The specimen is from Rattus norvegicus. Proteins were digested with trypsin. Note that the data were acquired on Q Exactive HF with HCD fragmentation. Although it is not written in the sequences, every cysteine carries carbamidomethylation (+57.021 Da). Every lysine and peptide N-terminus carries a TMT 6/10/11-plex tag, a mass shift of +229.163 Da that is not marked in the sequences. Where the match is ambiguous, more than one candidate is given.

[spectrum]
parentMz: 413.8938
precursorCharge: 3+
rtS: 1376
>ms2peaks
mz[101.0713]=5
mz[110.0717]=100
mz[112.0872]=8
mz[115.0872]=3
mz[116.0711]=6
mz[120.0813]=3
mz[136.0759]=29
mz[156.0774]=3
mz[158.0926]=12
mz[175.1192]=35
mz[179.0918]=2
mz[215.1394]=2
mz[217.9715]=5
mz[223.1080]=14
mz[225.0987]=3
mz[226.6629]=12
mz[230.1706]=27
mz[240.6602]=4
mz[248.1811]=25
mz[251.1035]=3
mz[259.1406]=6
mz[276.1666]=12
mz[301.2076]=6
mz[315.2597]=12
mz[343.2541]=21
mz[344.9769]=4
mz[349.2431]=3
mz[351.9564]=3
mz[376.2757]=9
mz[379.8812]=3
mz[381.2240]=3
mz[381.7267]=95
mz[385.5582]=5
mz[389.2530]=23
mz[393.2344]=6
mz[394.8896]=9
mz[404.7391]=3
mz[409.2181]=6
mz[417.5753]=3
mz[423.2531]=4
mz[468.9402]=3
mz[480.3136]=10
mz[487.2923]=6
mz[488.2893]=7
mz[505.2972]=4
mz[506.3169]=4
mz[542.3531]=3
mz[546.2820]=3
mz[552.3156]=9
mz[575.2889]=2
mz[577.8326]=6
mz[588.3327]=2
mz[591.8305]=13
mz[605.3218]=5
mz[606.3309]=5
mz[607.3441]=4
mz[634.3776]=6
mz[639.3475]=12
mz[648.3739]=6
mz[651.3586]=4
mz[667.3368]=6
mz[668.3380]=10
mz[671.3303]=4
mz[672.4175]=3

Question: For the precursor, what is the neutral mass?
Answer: 1238.660 Da, which is the difference m/z − 1.00728 multiplied by 3.

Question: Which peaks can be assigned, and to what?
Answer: 175.1192 -> y_1 +R, 409.2181 -> y_3 +SF, 546.2820 -> y_4 +H, 393.2344 -> b_1 +Y, 506.3169 -> b_2 +L, 158.0926 -> y_1-NH3, 110.0717 -> imm H, 112.0872 -> imm R-NH3, 120.0813 -> imm F, 136.0759 -> imm Y, 230.1706 -> cleaved tag

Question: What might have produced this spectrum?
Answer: YLTSHSFR (prob. 95%)

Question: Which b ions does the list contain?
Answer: b1 and b2.

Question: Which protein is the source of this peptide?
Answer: NEDD4 binding protein 2 (N4bp2, A0A8I6A4H4), residues 1756 to 1763 (other genes whose proteins hold it: 1).

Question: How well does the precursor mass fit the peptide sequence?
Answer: The error is -1.2 ppm relative to the theoretical m/z of 413.8943.

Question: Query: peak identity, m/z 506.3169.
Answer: Ion: b_2. m/z: 506.3169. Corresponds to the first 2 residues (YL), charge 1+.